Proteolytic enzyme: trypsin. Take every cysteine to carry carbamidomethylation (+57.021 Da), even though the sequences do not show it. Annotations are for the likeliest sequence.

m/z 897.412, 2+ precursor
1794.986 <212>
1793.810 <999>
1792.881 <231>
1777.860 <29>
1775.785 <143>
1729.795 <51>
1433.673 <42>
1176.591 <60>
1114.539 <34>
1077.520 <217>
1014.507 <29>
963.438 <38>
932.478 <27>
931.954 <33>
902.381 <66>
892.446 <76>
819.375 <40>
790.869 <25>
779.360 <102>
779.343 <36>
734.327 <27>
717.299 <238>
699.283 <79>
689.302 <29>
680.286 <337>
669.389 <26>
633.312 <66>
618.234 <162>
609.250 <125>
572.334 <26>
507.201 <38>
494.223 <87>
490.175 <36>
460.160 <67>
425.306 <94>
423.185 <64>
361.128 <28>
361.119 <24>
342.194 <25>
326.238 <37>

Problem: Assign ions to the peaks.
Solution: 423.185 (y3) | 494.223 (y4) | 609.250 (y5) | 680.286 (y6) | 779.360 (y7) | 892.446 (y8) | 1077.520 (y10) | 1176.591 (y11) | 1433.673 (y13) | 490.175 (b5) | 618.234 (b6) | 717.299 (b7) | 902.381 (b9) | 1114.539 (b11) | 699.283 (b7-H2O) | 689.302 (a7) | 1793.810 (p)

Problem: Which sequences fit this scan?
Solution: SASDEQVGQLVADAM(ox)EK - 0.99

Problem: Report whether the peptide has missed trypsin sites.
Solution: Missed cleavages: none.

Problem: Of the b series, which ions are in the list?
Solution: b5, b6, b7, b9 and b11.